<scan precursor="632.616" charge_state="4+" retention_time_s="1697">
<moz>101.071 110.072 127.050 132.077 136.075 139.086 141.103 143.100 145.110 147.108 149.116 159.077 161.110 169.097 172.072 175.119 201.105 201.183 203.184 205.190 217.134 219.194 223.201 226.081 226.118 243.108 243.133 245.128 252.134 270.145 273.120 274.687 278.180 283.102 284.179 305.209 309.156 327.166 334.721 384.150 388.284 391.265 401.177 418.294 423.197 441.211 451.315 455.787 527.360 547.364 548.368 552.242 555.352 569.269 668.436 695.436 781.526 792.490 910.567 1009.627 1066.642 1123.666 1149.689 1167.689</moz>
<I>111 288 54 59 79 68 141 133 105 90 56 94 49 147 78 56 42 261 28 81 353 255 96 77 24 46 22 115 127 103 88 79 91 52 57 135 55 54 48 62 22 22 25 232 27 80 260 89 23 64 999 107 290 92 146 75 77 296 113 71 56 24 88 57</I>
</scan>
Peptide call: (itraq8)-LHIIEVGTPATGNQPFPK(itraq8)
Estimated probability: 0.99
Close rivals: n/a
Modified residues: an iTRAQ 8-plex tag on the N-terminus and an iTRAQ 8-plex tag on K18 | Elemental formula: C102[13C]14H187N29[15N]2O31 | Calculated mass: 2526.4420 Da | Neutral mass: 2526.435 Da | Order taken from the database: P9-Q14
Fragment assignments: 548.368 is y2 | 217.134 is PF-CO internal | 792.490 is y4 | 555.352 is b2 | 110.072 is imm. H | 451.315 is y1 | 418.294 is b1 | 169.097 is PA internal | 668.436 is b3 | 141.103 is PA-CO internal | 305.209 is cleaved tag | 252.134 is TPA-H2O internal | 245.128 is PF internal | 910.567 is b5 | 101.071 is imm. Q | 270.145 is TPA internal | 159.077 is GT internal | 569.269 is PATGNQ internal | 278.180 is b2²⁺ | 455.787 is b5²⁺ | 273.120 is TGN internal | 1149.689 is b8-H2O | 274.687 is y2²⁺ | 172.072 is GN internal | 781.526 is b4 | 695.436 is y3 | 1009.627 is b6 | 1167.689 is b8 | 1066.642 is b7 | 327.166 is GTPA internal | 334.721 is b3²⁺ | 243.108 is NQ internal | 401.177 is TGNQ internal | 226.118 is QP internal | 527.360 is a2 | 243.133 is IE internal | 391.265 is b4²⁺

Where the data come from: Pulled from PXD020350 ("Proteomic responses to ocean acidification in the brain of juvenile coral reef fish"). organism=Acanthochromis polyacanthus. Recorded for this sample: material: whole brain; time: juvenile, 5 weeks old; extract: protein, tryptic peptides, SCX fractionated; mixed channels: control and elevated CO2 (short-term, long-term, inter-generational) for sensitive and tolerant parental phenotypes. Enzyme: trypsin. The instrument in this experiment was Q Exactive HF.